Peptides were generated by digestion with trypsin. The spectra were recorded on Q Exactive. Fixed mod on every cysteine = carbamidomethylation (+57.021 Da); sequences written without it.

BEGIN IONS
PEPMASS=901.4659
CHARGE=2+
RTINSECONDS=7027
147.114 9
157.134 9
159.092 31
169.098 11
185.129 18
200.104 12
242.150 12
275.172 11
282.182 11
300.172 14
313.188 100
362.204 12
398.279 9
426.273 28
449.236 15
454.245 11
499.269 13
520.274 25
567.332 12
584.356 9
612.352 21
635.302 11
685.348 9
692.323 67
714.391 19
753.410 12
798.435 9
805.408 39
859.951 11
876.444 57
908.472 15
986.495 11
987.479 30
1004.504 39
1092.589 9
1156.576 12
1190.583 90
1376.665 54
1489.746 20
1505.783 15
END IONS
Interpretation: LAQLWWQAIGDASSGAK, 0.99
PTMs: none
Elemental formula: C82H124N22O24
Monoisotopic mass: 1800.9159 Da
Share of listed intensity explained: 86%
Measured neutral mass: 1800.917 Da
Explained peaks:
147.114 → y1
157.134 → a2
159.092 → W immonium
185.129 → b2
200.104 → internal-AQ
242.150 → internal-QL
275.172 → y3
300.172 → internal-LW
313.188 → b3
362.204 → y4
398.279 → a4
426.273 → b4
449.236 → y5
499.269 → internal-AQLW
520.274 → y6
584.356 → a5
612.352 → b5
635.302 → y7
692.323 → y8
798.435 → b6
805.408 → y9
876.444 → y10
908.472 → b7-H2O
986.495 → y11-H2O
987.479 → y11-NH3
1004.504 → y11
1190.583 → y12
1376.665 → y13
1489.746 → y14